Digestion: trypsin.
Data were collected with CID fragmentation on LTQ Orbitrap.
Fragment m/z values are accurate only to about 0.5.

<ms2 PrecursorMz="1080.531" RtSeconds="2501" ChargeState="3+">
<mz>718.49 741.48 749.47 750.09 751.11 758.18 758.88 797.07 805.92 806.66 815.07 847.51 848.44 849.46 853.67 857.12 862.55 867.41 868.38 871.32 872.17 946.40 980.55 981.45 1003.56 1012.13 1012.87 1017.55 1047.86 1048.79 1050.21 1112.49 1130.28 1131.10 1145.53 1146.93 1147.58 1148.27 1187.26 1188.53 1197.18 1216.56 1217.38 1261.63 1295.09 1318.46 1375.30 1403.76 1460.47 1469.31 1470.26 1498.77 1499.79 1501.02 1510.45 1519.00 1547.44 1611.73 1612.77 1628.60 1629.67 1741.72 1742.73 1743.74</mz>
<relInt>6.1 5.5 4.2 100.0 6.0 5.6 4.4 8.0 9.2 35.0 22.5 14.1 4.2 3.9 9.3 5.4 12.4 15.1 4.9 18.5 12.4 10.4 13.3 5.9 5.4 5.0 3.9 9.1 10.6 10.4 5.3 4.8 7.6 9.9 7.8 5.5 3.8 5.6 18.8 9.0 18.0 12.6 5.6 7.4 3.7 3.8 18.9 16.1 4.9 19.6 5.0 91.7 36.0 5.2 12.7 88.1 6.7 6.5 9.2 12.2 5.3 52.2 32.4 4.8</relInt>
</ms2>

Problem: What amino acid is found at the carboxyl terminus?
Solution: Lysine, i.e. K.

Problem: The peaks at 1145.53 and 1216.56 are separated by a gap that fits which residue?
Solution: The gap is 71.03, which matches alanine (A), residue mass 71.04.

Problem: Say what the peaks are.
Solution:
y7: 718.49
y8: 847.51
y9: 946.40
y10: 1017.55
y11: 1145.53
y12: 1216.56
y15: 1498.77
y15 2+: 750.09
y16 2+: 806.66
y23 2+: 1187.26
b8: 867.41
b9: 980.55
b15: 1628.60
b15 2+: 815.07
b16: 1741.72
b16 2+: 871.32
b20 2+: 1047.86
b22 2+: 1147.58
b23 2+: 1197.18
b24 2+: 1261.63
b26 2+: 1375.30
b27 2+: 1403.76
b28 2+: 1469.31
b29 2+: 1519.00
b30 2+: 1547.44
b15-H2O 2+: 805.92
b16-H2O 2+: 862.55
b19-H2O 2+: 1003.56
b23-NH3 2+ or b23-H2O 2+: 1188.53
y8 isotope: 848.44
b8 isotope: 868.38
b9 isotope: 981.45
y12 isotope: 1217.38
y15 isotope: 1499.79
b15 isotope: 1629.67
b16 isotope: 1742.73

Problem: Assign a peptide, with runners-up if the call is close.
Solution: THTDIDAIIC(cam)NDSTALPGQAQAVENLGMVGK (confidence 99%)

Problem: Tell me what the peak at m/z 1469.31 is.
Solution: Ion: b28 2+. m/z: 1469.31. Corresponds to the first 28 residues (THTDIDAIICNDSTALPGQAQAVENLGM), charge 2+.